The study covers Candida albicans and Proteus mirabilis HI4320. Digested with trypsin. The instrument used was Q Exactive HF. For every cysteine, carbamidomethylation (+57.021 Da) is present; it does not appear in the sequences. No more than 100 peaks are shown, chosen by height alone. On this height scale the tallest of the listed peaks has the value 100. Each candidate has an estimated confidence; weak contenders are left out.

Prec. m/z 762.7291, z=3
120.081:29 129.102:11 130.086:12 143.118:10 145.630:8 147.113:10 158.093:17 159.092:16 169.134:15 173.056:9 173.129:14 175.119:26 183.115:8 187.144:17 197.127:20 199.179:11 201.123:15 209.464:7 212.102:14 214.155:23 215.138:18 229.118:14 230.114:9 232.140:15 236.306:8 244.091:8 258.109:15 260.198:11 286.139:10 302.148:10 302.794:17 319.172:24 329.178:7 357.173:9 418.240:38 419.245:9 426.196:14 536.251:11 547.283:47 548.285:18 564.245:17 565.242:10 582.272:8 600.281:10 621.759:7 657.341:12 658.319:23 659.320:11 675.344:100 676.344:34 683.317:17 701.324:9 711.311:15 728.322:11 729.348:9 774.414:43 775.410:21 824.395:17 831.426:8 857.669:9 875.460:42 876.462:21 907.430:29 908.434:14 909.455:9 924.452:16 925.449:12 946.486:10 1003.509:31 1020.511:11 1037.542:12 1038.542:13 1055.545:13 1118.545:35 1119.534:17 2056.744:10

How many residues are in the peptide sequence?
It contains 21 residues.

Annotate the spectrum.
120.081 immonium F
158.093 y1-NH3
173.056 int. DG
173.129 int. IS-CO
175.119 y1
187.144 int. LT-CO
197.127 int. LT-H2O
201.123 int. IS
212.102 int. GAT-H2O
214.155 a2
215.138 int. LT
229.118 int. LD
230.114 int. GAT
232.140 y2
244.091 int. DGA
258.109 int. QE
286.139 int. LDG
302.148 y3-NH3
319.172 y3
329.178 b3
357.173 int. VQE
418.240 y4
419.245 y4+i
426.196 b4-H2O
547.283 y5
548.285 y5+i
564.245 b5-NH3
657.341 y6-H2O
658.319 y6-NH3
659.320 y6-NH3+i
675.344 y6
676.344 y6+i
711.311 b6-NH3
728.322 b6
774.414 y7
824.395 b7-NH3
875.460 y8
876.462 y8+i
924.452 b8-H2O
925.449 b8-H2O+i
946.486 y9
1003.509 y10
1037.542 b9-H2O
1038.542 b9-NH3
1055.545 b9
1118.545 y11

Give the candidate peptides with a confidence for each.
1) QISDHFLTLLDGATVQEVSGR [secure, 99%]

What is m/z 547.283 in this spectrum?
Assignment for m/z 547.283: y5, i.e. the last 5 residues (EVSGR), charge 1+.

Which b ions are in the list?
b3, b6 and b9.

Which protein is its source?
Hydrogenase-4 component I (hyfI, B4EXB9, Proteus mirabilis), residues 209 to 229.